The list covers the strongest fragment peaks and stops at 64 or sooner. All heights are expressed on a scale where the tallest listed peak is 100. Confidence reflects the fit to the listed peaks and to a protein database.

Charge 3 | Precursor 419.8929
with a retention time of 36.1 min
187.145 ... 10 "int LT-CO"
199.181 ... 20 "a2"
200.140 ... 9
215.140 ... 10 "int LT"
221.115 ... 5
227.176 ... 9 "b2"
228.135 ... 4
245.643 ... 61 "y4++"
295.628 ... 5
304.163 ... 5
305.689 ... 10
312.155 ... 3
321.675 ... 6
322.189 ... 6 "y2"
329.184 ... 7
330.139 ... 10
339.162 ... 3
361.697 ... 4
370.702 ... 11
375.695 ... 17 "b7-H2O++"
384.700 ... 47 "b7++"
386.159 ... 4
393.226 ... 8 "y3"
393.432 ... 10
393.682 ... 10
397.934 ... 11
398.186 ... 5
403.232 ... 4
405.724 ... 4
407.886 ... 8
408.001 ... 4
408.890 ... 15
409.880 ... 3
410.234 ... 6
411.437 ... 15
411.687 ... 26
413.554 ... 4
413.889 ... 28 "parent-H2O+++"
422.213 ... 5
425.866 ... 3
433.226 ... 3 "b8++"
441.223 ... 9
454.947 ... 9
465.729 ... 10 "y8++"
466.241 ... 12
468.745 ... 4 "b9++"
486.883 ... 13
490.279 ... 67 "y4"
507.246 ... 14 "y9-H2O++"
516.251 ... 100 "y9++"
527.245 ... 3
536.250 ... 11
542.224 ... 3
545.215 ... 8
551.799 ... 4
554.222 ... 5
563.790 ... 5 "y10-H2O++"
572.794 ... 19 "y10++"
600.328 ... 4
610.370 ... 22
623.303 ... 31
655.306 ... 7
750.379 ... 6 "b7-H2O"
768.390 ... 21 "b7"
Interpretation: LLTHSSEPAFR
Probability: 99%
Molecular formula: C56H88N16O17
Calculated monoisotopic mass: 1256.6513 Da
Precursor error: +4.4 ppm
Share of listed intensity explained: 56%
Bond coverage: 6 of 10
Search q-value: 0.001
Protein: Zinc finger and SCAN domain-containing protein 10 (Zscan10, Q3URR7)
Protein positions: 425-435
Protein's organism: Mus musculus
Observed mass: 1256.657 Da
Peptide ends: one end was not made by the enzyme

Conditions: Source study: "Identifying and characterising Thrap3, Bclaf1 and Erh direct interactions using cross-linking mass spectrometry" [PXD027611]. Organism(s): Mus musculus. Conditions of this sample: strain: mouse embryonic stem cells; material: nuclear extract; treatment: DSSO cross-linking; extract: anti-ARID1A immunoprecipitation, high-pH reversed-phase fractionated. The digesting enzyme was trypsin. The measurements used Orbitrap Fusion Lumos as the mass spectrometer and CID for fragmentation.